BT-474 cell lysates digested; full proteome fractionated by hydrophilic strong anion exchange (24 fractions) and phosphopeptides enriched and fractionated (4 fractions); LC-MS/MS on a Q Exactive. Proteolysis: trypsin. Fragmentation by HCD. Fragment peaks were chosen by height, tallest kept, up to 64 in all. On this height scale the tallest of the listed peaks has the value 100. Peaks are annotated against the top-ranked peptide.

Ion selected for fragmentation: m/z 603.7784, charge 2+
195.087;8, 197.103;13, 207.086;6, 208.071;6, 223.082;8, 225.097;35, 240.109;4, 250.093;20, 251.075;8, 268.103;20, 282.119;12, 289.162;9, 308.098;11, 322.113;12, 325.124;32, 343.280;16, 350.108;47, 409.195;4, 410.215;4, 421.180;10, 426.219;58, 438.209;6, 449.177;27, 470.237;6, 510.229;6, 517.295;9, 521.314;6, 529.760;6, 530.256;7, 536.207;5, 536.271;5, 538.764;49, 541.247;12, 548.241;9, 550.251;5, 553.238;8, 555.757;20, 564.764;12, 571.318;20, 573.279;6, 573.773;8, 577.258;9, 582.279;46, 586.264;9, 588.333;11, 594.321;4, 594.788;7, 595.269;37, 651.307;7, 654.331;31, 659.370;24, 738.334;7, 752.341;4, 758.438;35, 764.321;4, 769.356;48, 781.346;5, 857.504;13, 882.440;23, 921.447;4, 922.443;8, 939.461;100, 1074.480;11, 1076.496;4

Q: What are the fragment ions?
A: y2+ +NR = 289.162, y3+ +H = 426.219, y4+ +D = 541.247, y5+ +L = 654.331, y6+ +D = 769.356, y7+ +I = 882.440, y8+ +G = 939.461, y8++ = 470.237, y9++ +H = 538.764, b2+ +[Carbamyl]-SH = 268.103, b3+ +G = 325.124, b4+ +I = 438.209, b5+ +D = 553.238, b7+ +LD = 781.346, y3-NH3+ = 409.195, y8-H2O+ = 921.447, y8-NH3+ = 922.443, y9-H2O++ = 529.760, y9-NH3++ = 530.256, b2-H2O+ = 250.093, a2+ = 240.109, a4+ = 410.215, precursor-NH3++ = 595.269, internal HG = 195.087

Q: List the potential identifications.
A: [Carbamyl]-SHGIDLDHNR, 90%

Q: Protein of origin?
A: Structural maintenance of chromosomes protein 4 (SMC4, Q9NTJ3), residues 215 to 224.

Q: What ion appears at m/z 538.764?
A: At m/z 538.764 the ion is y9++, which denotes the last 9 residues (HGIDLDHNR), charge 2+.

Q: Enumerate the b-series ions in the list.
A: b2, b3, b4, b5 and b7.